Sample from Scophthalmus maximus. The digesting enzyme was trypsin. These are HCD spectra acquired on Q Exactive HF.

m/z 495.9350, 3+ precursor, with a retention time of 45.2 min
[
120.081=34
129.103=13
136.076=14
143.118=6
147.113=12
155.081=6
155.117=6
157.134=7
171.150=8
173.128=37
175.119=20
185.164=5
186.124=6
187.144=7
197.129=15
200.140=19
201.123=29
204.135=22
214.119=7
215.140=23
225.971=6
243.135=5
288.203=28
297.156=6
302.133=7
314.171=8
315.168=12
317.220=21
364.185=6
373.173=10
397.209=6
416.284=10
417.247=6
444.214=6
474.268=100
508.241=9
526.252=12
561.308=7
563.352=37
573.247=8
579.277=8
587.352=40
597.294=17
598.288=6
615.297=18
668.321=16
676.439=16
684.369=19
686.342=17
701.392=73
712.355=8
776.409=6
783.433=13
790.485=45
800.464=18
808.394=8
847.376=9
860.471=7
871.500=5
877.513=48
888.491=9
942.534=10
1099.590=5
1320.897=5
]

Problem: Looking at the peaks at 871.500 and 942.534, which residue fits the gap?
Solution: A gap of 71.034 fits alanine (A), residue mass 71.037.

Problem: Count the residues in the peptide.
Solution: 14 residues.

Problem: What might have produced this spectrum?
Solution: EIATEAAVNLGELR 0.99

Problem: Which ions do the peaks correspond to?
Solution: 175.119: y1+ | 186.124: internal VN-CO | 214.119: internal VN | 215.140: a2+ | 243.135: b2+ | 288.203: y2+ | 302.133: internal ATE | 314.171: b3+ | 373.173: internal ATEA | 397.209: b4-H2O+ | 417.247: y3+ | 474.268: y4+ | 526.252: b5-H2O+ | 587.352: y5+ | 597.294: b6-H2O+ | 615.297: b6+ | 668.321: b7-H2O+ | 684.369: y6-NH3+ | 686.342: b7+ | 701.392: y6+ | 783.433: y7-NH3+ | 800.464: y7+ | 871.500: y8+ | 942.534: y9+

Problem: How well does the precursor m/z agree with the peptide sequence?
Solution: The error is -0.2 ppm, given a calculated m/z of 495.9351.